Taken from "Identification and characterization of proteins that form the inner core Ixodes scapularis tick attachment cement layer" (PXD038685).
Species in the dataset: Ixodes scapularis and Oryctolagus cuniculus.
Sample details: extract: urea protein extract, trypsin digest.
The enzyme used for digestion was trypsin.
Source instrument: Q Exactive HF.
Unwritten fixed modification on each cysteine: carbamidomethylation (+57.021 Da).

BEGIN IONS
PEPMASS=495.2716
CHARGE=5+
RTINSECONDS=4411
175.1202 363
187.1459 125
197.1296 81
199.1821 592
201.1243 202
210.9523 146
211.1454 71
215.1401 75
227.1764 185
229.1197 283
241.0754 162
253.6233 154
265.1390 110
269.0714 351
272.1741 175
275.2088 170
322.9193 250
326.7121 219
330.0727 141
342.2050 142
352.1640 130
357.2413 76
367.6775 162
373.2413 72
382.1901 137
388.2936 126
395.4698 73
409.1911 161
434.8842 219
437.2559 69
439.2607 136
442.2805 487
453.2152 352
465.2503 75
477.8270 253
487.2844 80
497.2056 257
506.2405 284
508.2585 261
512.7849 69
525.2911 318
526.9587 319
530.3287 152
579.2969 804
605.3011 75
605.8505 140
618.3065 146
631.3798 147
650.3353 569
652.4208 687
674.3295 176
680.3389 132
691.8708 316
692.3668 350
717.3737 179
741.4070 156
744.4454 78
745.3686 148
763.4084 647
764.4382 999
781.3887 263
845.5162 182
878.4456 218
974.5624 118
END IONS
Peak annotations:
275.2088,y2
388.2936,y3
631.3798,y5
845.5162,y7
974.5624,y8
605.8505,y10++
691.8708,y12++
741.4070,y13++
526.9587,y14+++
352.1640,b3
465.2503,b4
680.3389,b6
781.3887,b7
382.1901,b7-H2O++
437.2559,a4
692.3668,y12++ isotope
ID: VDHLSQTLPVGDHVETLQDLKK
P(correct): 99%
Other candidates: none
Theoretical neutral mass: 2471.3020 Da; Cleavages seen: 13 of 21; Source protein: Hemelipoglycoprotein, putative (IscW_ISCW021709, B7Q406); Observed mass: 2471.322 Da; Order not fixed by the main ion series: V1-H3, S5-Q6, G11-D12, H13-V14, T16-L17, Q18-D19
Another precursor seems to contribute: IDLAAMTTR (2+), giving y1 175.1202, b2 229.1197, b3 342.2050, y4 508.2585, y5 579.2969, y6 650.3353, y8 878.4456